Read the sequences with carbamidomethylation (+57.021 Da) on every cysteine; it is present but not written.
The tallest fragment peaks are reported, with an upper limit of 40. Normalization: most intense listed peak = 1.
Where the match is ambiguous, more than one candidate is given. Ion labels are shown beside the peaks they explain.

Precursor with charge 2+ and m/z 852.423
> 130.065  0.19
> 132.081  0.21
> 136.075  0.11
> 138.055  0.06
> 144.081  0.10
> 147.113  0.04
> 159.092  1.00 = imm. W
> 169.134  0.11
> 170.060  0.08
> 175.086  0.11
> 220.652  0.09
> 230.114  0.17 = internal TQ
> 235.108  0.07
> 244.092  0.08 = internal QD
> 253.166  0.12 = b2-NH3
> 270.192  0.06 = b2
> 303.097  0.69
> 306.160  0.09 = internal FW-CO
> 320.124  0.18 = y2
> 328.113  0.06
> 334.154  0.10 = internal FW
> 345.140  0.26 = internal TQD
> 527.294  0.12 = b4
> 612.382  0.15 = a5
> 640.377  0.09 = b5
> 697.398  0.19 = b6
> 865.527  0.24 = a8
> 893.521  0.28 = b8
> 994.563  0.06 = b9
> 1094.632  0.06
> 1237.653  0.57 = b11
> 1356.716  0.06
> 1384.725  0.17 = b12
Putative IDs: {"LREQLGPVTQDFWD": "secure, 99%"}
Modifications: none
Calculated mass: 1702.8315 Da
Explained intensity: 66%
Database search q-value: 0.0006
Protein: Apolipoprotein A-I (APOA1, A0A9L0RR06)
Position in protein: 83-96
Protein's organism: Equus caballus
Precursor neutral mass: 1702.831 Da
Order taken from the database: L1-R2, E3-Q4, P7-V8, Q10-D11, W13-D14

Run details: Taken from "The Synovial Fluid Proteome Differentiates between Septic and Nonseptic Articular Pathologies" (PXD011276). The material is from Equus caballus. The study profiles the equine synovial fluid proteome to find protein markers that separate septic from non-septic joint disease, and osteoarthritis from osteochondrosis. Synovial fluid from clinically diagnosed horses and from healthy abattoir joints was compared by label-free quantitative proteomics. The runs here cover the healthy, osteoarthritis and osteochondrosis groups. Digestion enzyme: trypsin. Source instrument: Q Exactive.